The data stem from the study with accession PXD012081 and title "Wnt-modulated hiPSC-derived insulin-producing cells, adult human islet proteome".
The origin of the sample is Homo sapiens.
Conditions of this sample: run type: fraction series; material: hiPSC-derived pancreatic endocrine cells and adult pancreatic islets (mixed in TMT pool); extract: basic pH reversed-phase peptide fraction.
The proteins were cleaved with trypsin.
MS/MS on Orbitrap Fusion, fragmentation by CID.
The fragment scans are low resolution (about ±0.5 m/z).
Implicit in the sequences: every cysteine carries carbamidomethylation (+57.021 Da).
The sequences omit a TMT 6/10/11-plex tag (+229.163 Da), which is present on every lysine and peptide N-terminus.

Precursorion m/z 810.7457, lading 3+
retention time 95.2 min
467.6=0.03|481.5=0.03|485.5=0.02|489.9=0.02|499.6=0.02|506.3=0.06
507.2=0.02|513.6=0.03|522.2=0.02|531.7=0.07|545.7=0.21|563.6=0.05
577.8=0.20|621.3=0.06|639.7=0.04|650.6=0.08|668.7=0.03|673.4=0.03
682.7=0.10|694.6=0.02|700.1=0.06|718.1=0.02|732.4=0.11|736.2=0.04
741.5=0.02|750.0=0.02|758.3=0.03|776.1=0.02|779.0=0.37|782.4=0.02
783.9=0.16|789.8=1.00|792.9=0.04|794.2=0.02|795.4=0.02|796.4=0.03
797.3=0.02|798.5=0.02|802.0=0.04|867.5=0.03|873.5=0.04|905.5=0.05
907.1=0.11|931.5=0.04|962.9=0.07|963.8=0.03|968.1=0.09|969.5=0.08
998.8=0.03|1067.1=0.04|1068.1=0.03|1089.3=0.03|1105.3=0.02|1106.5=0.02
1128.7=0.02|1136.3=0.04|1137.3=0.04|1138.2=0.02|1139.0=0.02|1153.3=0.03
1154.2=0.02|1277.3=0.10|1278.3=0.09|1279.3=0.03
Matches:
1. KAM[Oxidation]GYQPLVTMDDAMER (firm, 99%)
PTMs: oxidation on M3
Monoisotopic mass: 2429.2159 Da
Mass error: -0.2 ppm
Explained intensity: 23%
Backbone bonds with an ion: 7 of 16
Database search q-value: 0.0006
Protein's organism: Homo sapiens
Measured neutral mass: 2429.215 Da
Marked peaks: b6^2 = 577.8, b9^2 = 732.4, b8^2 = 682.7, y11 = 1277.3, y11 13C = 1278.3, y8 = 968.1, b13^2 = 962.9, y4 = 506.3, b12^2 = 905.5, y6 = 736.2, b10^2 = 782.4, y6-18 = 718.1, y4 13C = 507.2